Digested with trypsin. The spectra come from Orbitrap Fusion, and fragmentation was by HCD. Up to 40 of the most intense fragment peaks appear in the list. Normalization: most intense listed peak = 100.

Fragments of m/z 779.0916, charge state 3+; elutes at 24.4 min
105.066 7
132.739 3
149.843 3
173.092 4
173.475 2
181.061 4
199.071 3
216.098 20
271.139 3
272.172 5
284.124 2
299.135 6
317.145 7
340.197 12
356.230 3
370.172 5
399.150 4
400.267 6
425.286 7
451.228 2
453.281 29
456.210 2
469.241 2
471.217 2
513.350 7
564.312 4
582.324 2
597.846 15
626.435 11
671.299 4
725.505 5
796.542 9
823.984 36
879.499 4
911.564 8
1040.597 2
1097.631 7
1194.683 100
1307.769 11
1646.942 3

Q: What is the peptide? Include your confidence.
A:
1) SQTATAEPK(+114.04)IPGEDAVLLKPR - 0.99

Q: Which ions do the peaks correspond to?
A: 272.172 [y2]; 400.267 [y3]; 513.350 [y4]; 626.435 [y5]; 725.505 [y6]; 796.542 [y7]; 911.564 [y8]; 1097.631 [y10]; 1194.683 [y11]; 597.846 [y11 2+]; 1307.769 [y12]; 823.984 [y14 2+]; 216.098 [b2]; 317.145 [b3]; 879.499 [y15-H2O 2+]; 199.071 [b2-NH3]; 299.135 [b3-H2O]; 370.172 [b4-H2O]; 471.217 [b5-H2O]; 671.299 [b7-H2O]; 173.092 [int. TA]; 284.124 [int. PGE]; 340.197 [int. PK(+114.04)]; 356.230 [int. K(+114.04)I]; 399.150 [int. PGED]; 451.228 [int. EPK(+114.04)-H2O]; 453.281 [int. PK(+114.04)I]; 469.241 [int. EPK(+114.04)]; 582.324 [int. EPK(+114.04)I]

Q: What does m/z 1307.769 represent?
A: The signal at m/z 1307.769 is annotated y12: the last 12 residues (IPGEDAVLLKPR), charge 1+.

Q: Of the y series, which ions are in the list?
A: y2, y3, y4, y5, y6, y7, y8, y10, y11, y12 and y14.